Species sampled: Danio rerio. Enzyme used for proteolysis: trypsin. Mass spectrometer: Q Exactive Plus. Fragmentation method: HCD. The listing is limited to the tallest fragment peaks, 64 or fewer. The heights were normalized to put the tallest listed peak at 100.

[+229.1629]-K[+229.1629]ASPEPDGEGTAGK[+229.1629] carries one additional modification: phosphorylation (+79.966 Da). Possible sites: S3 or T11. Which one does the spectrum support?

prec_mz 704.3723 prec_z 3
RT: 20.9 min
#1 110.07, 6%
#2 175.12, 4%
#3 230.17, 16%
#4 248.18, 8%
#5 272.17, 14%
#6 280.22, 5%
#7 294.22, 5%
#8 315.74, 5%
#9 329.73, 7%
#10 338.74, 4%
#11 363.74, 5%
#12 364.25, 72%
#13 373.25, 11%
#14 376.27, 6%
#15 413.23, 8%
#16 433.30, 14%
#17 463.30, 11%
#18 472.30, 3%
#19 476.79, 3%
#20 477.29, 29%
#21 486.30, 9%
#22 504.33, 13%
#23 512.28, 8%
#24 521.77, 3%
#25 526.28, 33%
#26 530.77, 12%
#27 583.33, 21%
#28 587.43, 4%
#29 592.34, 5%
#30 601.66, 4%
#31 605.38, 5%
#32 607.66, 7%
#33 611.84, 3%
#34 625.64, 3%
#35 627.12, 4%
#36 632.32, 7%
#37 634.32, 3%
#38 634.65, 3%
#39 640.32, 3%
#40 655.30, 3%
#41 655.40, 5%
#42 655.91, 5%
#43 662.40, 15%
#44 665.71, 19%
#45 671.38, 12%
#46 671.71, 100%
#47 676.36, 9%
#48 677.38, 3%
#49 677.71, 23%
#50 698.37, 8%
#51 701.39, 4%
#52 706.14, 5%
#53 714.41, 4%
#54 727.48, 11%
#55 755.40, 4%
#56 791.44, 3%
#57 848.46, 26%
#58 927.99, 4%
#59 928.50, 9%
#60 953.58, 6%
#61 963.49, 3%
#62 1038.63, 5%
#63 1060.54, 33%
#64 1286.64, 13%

S3 carries the modification: [+229.1629]-K[+229.1629]AS[+79.9663]PEPDGEGTAGK[+229.1629]. Ion evidence (b5++ at 526.28, y7 at 848.46 and y9 at 1060.54) fits S3, not T11.

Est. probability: 99%
Peak labels: y1 +K[+229.1629] 376.27 | y2 +G 433.30 | y3 +A 504.33 | y4 +T 605.38 | y5 +G 662.40 | y6 +E 791.44 | y7 +G 848.46 | y8 +D 963.49 | y9 +P 1060.54 | y9++ 530.77 | y11 +PE 1286.64 | b1 +[+229.1629]-K[+229.1629] 587.43 | b1++ 294.22 | b2++ +A 329.73 | b3++ +S[+79.9663] 413.23 | b5++ +PE 526.28 | b7++ +PD 632.32 | y9-H2O++ 521.77 | b3-H3PO4 727.48 | b3-H3PO4++ 364.25 | b5-H3PO4 953.58 | b5-H3PO4++ 477.29 | b7-H3PO4++ 583.33 | b8-H3PO4++ 611.84 | b9-H3PO4++ 676.36 | b11-H3PO4++ 755.40 | precursor-H3PO4+++ 671.71 | precursor-H2O+++ 698.37 | tag ion 230.17